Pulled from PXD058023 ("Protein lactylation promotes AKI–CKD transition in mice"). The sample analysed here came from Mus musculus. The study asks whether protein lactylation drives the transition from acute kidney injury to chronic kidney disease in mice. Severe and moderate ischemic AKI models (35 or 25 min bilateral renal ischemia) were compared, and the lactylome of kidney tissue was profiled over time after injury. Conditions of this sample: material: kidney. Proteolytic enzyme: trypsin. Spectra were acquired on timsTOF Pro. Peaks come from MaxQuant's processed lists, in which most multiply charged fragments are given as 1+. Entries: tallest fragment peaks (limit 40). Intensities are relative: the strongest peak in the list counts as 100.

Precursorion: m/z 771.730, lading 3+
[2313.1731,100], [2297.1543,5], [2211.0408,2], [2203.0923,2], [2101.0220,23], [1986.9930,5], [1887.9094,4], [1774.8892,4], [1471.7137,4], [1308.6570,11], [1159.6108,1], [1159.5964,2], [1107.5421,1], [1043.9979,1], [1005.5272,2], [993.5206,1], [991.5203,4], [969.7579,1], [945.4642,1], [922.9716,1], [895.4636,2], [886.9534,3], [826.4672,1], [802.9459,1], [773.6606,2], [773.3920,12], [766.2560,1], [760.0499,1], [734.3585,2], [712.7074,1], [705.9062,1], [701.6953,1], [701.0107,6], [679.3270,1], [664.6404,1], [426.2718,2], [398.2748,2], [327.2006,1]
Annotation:
991.5203: y9+
1308.6570: y12+ +PGY
1471.7137: y13+ +Y
886.9534: y15++ +SK(hib)
1887.9094: y16+ +D
1986.9930: y17+ +V
2101.0220: y18+ +N
701.0107: y18+++
327.2006: b3+ +IVN
426.2718: b4+ +V
1005.5272: b8+
1159.5964: b10+ +PG
398.2748: a4+
2313.1731: precursor+
Putative IDs:
  IVNVDSK(hib)YPGYPPEHAIAEK, probability 0.35
Neutral mass: 2312.168 Da